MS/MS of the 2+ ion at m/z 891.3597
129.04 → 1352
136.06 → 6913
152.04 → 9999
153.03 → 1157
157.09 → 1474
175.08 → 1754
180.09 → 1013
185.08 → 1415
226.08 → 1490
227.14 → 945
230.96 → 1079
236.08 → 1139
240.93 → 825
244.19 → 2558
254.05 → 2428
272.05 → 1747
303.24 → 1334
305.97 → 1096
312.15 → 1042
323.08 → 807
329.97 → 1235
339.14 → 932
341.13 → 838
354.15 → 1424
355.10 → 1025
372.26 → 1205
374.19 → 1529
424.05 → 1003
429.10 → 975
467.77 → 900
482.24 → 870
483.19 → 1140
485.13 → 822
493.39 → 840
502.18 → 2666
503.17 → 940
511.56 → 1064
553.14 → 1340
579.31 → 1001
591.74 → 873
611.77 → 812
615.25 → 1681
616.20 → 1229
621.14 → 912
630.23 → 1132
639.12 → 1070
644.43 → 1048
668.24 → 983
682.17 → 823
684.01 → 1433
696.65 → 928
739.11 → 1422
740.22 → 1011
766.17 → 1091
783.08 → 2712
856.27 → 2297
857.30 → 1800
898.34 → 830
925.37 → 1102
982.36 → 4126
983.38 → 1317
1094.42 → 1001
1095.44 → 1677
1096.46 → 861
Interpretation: DDSPSSLGS[Phospho]PEEEQPK
How sure: 0.98
Theoretical neutral mass: 1780.7040 Da | Intensity explained: 26% | Protein match: Rho GTPase-activating protein 31 (Arhgap31, A6X8Z5) | Species: Mus musculus
Peak identities:
129.04: y_1-18
226.08: y_2-18
230.96: b_2
244.19: y_2
354.15: y_3-18
372.26: y_3
502.18: b_5
503.17: b_5 isotope
630.23: y_5
856.27: y_7
925.37: b_10-98 or y_8-98
982.36: y_9-98
983.38: y_9-98 isotope
1095.44: y_10-98
1096.46: y_10-98 isotope

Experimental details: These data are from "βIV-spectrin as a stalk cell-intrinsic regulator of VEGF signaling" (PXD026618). The origin of the sample is Mus musculus. The study asks how the cytoskeletal protein betaIV-spectrin regulates sprouting angiogenesis and VEGF receptor 2 signaling. Proteomes and phosphoproteomes of control and betaIV-spectrin knockdown (shRNA) mouse embryonic endothelial cells were compared by label-free LC-MS/MS. Sample details: material: endothelial cells; extract: phosphopeptide enrichment, TiO2. Source instrument: Orbitrap Fusion Lumos. Fragment m/z values are accurate only to about 0.5.